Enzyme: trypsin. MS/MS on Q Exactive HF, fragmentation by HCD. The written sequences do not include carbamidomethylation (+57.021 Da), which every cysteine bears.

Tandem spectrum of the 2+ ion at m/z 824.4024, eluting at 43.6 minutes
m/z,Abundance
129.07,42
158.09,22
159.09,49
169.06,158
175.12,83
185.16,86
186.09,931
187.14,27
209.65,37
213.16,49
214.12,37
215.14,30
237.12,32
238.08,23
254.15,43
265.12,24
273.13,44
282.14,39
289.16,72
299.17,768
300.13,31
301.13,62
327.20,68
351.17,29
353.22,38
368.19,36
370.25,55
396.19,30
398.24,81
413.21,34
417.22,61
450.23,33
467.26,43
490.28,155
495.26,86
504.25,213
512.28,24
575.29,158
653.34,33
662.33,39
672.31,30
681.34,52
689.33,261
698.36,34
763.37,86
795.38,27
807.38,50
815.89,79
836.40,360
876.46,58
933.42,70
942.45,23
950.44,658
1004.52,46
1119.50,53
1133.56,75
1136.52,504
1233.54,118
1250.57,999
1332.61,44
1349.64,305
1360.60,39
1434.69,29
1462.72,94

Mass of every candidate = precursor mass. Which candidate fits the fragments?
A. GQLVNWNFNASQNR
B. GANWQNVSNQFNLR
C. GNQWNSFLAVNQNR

Answer: A, GQLVNWNFNASQNR.

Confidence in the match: confident, 99%
Annotation: y10 1250.57, b2 186.09, b3 299.17, y8 950.44, y9 1136.52, y7 836.40, y11 1349.64, y6 689.33, y4 504.25, b2-NH3 169.06, y5 575.29, y10-NH3 1233.54, y12 1462.72, b5-NH3 495.26, int(LV-CO) 185.16, y1 175.12, b4 398.24, precursor-NH3++ 815.89, y2 289.16, y8-NH3 933.42, int(LVN) 327.20, int(NW) 301.13, y3 417.22, a4 370.25, y9-NH3 1119.50, b6-NH3 681.34, Imm-W 159.09, int(LV) 213.16, y11-NH3 1332.61, int(NW-CO) 273.13, b3-NH3 282.14, int(VN) 214.12, b6 698.36, y6-NH3 672.31, b7-NH3 795.38, b5 512.28, b8-NH3 942.45, a2 158.09